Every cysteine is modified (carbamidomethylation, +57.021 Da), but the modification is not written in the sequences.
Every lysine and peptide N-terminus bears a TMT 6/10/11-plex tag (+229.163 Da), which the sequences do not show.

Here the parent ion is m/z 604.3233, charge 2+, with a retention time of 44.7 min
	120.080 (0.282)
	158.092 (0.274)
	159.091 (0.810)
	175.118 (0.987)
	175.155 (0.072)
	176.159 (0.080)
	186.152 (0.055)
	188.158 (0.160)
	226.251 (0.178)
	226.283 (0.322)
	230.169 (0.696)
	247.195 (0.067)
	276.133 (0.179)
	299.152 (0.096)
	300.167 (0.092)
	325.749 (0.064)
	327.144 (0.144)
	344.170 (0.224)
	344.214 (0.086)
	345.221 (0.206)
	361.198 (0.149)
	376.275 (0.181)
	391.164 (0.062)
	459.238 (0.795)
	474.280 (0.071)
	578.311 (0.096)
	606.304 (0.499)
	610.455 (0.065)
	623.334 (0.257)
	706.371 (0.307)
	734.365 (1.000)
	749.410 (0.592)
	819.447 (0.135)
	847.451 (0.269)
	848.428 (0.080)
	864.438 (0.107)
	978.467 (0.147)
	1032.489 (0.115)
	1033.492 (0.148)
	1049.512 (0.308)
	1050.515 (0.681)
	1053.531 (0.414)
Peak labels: F immonium at 120.080; y1-NH3 at 158.092; W immonium at 159.091; y1 at 175.118; tag ion at 230.169; internal FQ at 276.133; internal IW at 300.167; y2-NH3 at 344.170; b1 at 344.214; y2 at 361.198; b2 at 459.238; y3 at 474.280; a3 at 578.311; b3 at 606.304; a4 at 706.371; b4 at 734.365; y5 at 749.410; b5 at 847.451; y6 at 864.438
Candidate: NDFQIWR
How sure: 99%
Competing matches: none
Chemical formula: C53[13C]4H83N14[15N]O14; Error: -2.3 ppm; Intensity explained: 65%; Cleavages seen: 6 of 6; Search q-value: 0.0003; Neutral mass: 1206.632 Da

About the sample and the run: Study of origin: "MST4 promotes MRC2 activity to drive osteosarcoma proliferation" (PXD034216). This one is from Homo sapiens. Sample details: strain: SaOS-2; material: osteosarcoma cells; tmt mix: MST4 overexpression and empty vector control, three replicates each. The protein sample was treated with trypsin for digestion. Acquisition details: instrument Orbitrap Fusion, fragmentation HCD.